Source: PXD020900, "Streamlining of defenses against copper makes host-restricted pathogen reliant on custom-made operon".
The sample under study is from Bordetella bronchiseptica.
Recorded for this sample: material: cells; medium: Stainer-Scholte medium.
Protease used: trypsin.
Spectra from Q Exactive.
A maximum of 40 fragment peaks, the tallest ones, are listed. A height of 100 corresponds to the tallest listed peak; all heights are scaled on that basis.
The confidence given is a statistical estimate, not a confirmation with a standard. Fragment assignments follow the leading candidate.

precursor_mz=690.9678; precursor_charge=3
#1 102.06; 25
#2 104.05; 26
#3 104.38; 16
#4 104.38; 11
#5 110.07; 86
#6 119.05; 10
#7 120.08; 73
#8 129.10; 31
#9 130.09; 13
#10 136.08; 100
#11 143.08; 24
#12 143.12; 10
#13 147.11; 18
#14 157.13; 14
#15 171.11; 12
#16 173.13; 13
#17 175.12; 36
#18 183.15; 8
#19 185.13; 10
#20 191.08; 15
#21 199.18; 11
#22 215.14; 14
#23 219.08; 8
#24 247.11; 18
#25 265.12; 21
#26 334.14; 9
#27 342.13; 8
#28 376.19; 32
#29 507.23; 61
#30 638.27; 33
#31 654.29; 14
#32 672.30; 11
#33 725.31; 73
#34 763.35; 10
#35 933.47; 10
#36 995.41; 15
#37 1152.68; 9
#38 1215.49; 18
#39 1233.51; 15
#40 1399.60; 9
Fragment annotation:
175.12  y1
376.19  y3
507.23  y4
638.27  y5
725.31  y6
1399.60  y12
672.30  b5
1233.51  b10
654.29  b5-H2O
995.41  b8-H2O
1215.49  b10-H2O
102.06  a1
265.12  a2
143.12  internal GL-CO
171.11  internal GL
191.08  internal SM-CO
219.08  internal SM
104.05  immonium M
110.07  immonium H
136.08  immonium Y
Peptide: EYEIHPEDYGLSMMSNR (90%)
Calculated mass: 2069.8823 Da; Precursor mass error: -0.3 ppm; Backbone bonds with an ion: 7 of 16; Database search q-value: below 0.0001; Protein match: Anthranilate phosphoribosyltransferase (trpD, Q7WEK7); Taxon: Bordetella bronchiseptica; Measured neutral mass: 2069.882 Da; Order not fixed by the main ion series: E1-H5, P6-G10, S15-N16